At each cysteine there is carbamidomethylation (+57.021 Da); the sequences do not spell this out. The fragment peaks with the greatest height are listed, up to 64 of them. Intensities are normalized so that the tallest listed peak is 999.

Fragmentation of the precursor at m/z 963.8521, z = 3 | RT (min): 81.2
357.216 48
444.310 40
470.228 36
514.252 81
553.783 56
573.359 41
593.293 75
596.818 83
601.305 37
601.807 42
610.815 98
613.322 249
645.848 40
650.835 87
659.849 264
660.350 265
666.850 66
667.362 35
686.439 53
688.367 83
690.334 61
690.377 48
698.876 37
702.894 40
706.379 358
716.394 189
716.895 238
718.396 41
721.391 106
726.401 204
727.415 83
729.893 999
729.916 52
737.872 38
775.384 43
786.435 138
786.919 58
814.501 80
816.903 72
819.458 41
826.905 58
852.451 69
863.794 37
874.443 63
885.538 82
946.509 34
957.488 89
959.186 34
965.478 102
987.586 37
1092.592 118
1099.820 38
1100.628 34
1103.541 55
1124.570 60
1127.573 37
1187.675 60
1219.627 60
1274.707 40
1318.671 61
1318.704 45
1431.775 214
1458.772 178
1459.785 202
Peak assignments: 729.893 (y14++) | 706.379 (b6) | 660.350 (b12++ M+1) | 659.849 (b12++) | 613.322 (int PDSTLV) | 716.895 (b13++ M+1) | 1431.775 (b13) | 1459.785 (y14 M+1) | 716.394 (b13++) | 1458.772 (y14) | 786.435 (y15++) | 1092.592 (y21++) | 721.391 (y14-NH3++) | 650.835 (b12-H2O++) | 688.367 (b6-H2O) | 885.538 (y8) | 514.252 (int PDSTL) | 814.501 (y7) | 1219.627 (b11) | 1187.675 (y11) | 686.439 (y6) | 357.216 (b3) | 1318.704 (b12) | 601.807 (b11-NH3++) | 573.359 (y5) | 1274.707 (y12) | 444.310 (y4) | 601.305 (b11-H2O++) | 1100.628 (y10)
Best match: LDKYSVPDSTLVIPSSSTNAQLEAILK (confidence 99%)
PTMs: none
Chemical formula: C128H213N31O44
Error: -1.3 ppm
Intensity explained: 68%
Backbone bonds with an ion: 13 of 26
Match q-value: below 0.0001
Observed mass: 2888.534 Da
Order taken from the database: L1-K3, Y4-V6, P7-L11, P14-S15, T18-N19, A24-K27

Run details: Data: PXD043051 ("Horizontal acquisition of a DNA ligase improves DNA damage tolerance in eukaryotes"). Sample source (organism): Adineta vaga. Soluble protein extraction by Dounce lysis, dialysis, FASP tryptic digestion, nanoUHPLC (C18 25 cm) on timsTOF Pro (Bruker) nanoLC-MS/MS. Sample conditions: material: whole animal soluble protein extract. The proteins had been digested by trypsin. Acquisition was done on timsTOF Pro.